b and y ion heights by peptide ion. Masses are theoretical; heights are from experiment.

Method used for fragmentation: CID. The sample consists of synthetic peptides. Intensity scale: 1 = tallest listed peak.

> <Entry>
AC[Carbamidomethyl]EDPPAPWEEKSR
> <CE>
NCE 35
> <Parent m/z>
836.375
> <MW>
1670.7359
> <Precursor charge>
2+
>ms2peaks
232.075 <0.001> <b2>
262.151 <0.004> <y2>
361.118 <0.003> <b3>
390.246 <0.015> <y3>
466.235 <0.018> <y7^2>
476.145 <0.028> <b4>
501.754 <0.011> <y8^2>
519.289 <0.016> <y4>
550.280 <0.024> <y9^2>
573.197 <0.003> <b5>
598.807 <1.000> <y10^2>
648.331 <0.010> <y5>
656.320 <0.006> <y11^2>
670.250 <0.003> <b6>
720.841 <0.009> <y12^2>
741.287 <0.040> <b7>
749.319 <0.001> <b13^2>
800.857 <0.010> <y13^2>
838.340 <0.001> <b8>
931.463 <0.089> <y7>
1002.500 <0.014> <y8>
1024.419 <0.004> <b9>
1099.553 <0.032> <y9>
1153.462 <0.008> <b10>
1196.606 <0.152> <y10>
1282.505 <0.007> <b11>
1311.633 <0.007> <y11>
1410.599 <0.002> <b12>
1440.675 <0.006> <y12>
1497.631 <0.002> <b13>

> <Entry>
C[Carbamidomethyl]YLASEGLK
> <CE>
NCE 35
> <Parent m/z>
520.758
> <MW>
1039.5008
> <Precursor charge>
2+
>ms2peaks
147.113 <0.003> <y1>
260.197 <0.011> <y2>
267.150 <0.002> <y5^2>
302.669 <0.001> <y6^2>
317.218 <0.058> <y3>
324.101 <0.344> <b2>
359.211 <0.025> <y7^2>
437.185 <0.381> <b3>
440.742 <0.004> <y8^2>
446.261 <0.057> <y4>
508.222 <0.122> <b4>
533.293 <0.279> <y5>
595.254 <0.011> <b5>
604.330 <0.641> <y6>
717.414 <1.000> <y7>
724.297 <0.012> <b6>
781.319 <0.005> <b7>
880.477 <0.027> <y8>
894.403 <0.025> <b8>

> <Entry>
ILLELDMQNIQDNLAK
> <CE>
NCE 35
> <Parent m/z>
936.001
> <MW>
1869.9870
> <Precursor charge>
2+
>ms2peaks
331.234 <0.056> <y3>
340.259 <0.060> <b3>
445.277 <0.192> <y4>
458.248 <0.011> <y8^2>
469.302 <0.234> <b4>
522.278 <0.005> <y9^2>
560.304 <0.403> <y5>
582.386 <0.147> <b5>
587.798 <0.011> <y10^2>
645.311 <0.008> <y11^2>
688.362 <0.817> <y6>
697.413 <0.280> <b6>
701.853 <0.029> <y12^2>
766.375 <0.135> <y13^2>
801.446 <0.384> <y7>
822.917 <0.483> <y14^2>
828.454 <0.328> <b7>
879.459 <0.053> <y15^2>
915.489 <1.000> <y8>
956.512 <0.278> <b8>
1043.548 <0.615> <y9>
1070.555 <0.254> <b9>
1174.589 <0.577> <y10>
1183.639 <0.636> <b10>
1289.615 <0.940> <y11>
1311.698 <0.259> <b11>
1402.699 <0.431> <y12>
1426.725 <0.134> <b12>
1531.742 <0.156> <y13>
1540.768 <0.096> <b13>
1644.826 <0.047> <y14>
1653.852 <0.193> <b14>
1724.889 <0.119> <b15>

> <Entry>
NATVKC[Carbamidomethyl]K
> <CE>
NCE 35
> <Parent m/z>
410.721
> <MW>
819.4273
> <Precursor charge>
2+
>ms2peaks
147.113 <0.032> <y1>
186.087 <0.207> <b2>
287.135 <0.064> <b3>
307.143 <0.130> <y2>
318.181 <0.252> <y5^2>
337.668 <0.014> <b6^2>
353.699 <0.333> <y6^2>
386.203 <0.035> <b4>
435.238 <0.150> <y3>
514.298 <0.010> <b5>
534.307 <0.273> <y4>
635.354 <1.000> <y5>
674.329 <0.045> <b6>
706.392 <0.060> <y6>

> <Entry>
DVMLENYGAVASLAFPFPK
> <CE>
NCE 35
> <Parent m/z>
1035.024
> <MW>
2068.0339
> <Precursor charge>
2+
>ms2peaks
346.143 <0.037> <b3>
391.234 <0.052> <y3>
459.227 <0.044> <b4>
488.287 <0.632> <y4>
489.276 <0.238> <y9^2>
574.329 <0.021> <y11^2>
588.270 <0.064> <b5>
635.355 <1.000> <y5>
684.372 <0.017> <y13^2>
702.313 <0.053> <b6>
706.392 <0.371> <y6>
741.393 <0.032> <y14^2>
819.476 <0.275> <y7>
862.456 <0.091> <y16^2>
865.376 <0.357> <b7>
906.508 <0.699> <y8>
922.398 <0.473> <b8>
927.977 <0.055> <y17^2>
977.511 <0.984> <y18^2>
977.545 <0.984> <y9>
993.435 <0.209> <b9>
1076.614 <0.508> <y10>
1092.503 <0.309> <b10>
1147.651 <0.224> <y11>
1163.540 <0.335> <b11>
1204.672 <0.652> <y12>
1250.572 <0.140> <b12>
1363.656 <0.104> <b13>
1367.736 <0.159> <y13>
1434.693 <0.576> <b14>
1481.779 <0.169> <y14>
1581.762 <0.273> <b15>
1610.821 <0.090> <y15>
1678.815 <0.014> <b16>
1723.905 <0.009> <y16>
1825.883 <0.066> <b17>
1854.946 <0.001> <y17>
1922.936 <0.005> <b18>

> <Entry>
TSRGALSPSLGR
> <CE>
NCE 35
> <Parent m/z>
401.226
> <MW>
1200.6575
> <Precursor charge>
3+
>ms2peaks
173.098 <0.004> <b3^2>
173.116 <0.004> <y3^2>
175.119 <0.007> <y1>
189.087 <0.003> <b2>
201.608 <0.007> <b4^2>
232.140 <0.053> <y2>
237.127 <0.004> <b5^2>
265.158 <1.000> <y5^2>
293.669 <0.045> <b6^2>
308.674 <0.213> <y6^2>
337.185 <0.172> <b7^2>
345.188 <0.078> <b3>
345.224 <0.078> <y3>
365.216 <0.011> <y7^2>
385.711 <0.082> <b8^2>
402.210 <0.001> <b4>
429.227 <0.047> <b9^2>
429.246 <0.047> <y9^2>
432.257 <0.124> <y4>
473.247 <0.025> <b5>
485.769 <0.040> <b10^2>
507.296 <0.065> <y10^2>
514.280 <0.004> <b11^2>
529.309 <0.425> <y5>
550.812 <0.057> <y11^2>
586.331 <0.150> <b6>
616.341 <0.039> <y6>
673.363 <0.361> <b7>
729.425 <0.002> <y7>
770.416 <0.001> <b8>
857.448 <0.002> <b9>
857.484 <0.002> <y9>

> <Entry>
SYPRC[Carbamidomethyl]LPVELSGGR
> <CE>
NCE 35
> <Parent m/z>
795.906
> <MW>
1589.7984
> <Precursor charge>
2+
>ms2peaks
232.140 <0.002> <y2>
251.103 <0.021> <b2>
289.162 <0.032> <y3>
348.155 <0.009> <b3>
359.198 <0.084> <y7^2>
376.194 <0.088> <y4>
464.267 <0.016> <y9^2>
487.250 <0.024> <b8^2>
489.278 <0.838> <y5>
504.257 <0.196> <b4>
544.282 <0.033> <y10^2>
551.771 <0.035> <b9^2>
608.313 <0.037> <b10^2>
618.321 <0.099> <y6>
622.332 <0.043> <y11^2>
651.829 <0.043> <b11^2>
664.287 <0.141> <b5>
670.859 <0.611> <y12^2>
680.340 <0.004> <b12^2>
717.389 <0.051> <y7>
752.390 <0.134> <y13^2>
777.371 <0.430> <b6>
814.442 <1.000> <y8>
874.424 <0.044> <b7>
927.526 <0.360> <y9>
973.492 <0.165> <b8>
1087.556 <0.563> <y10>
1102.535 <0.909> <b9>
1215.619 <0.172> <b10>
1243.658 <0.011> <y11>
1302.651 <0.094> <b11>
1340.710 <0.003> <y12>
1359.673 <0.044> <b12>
1416.694 <0.141> <b13>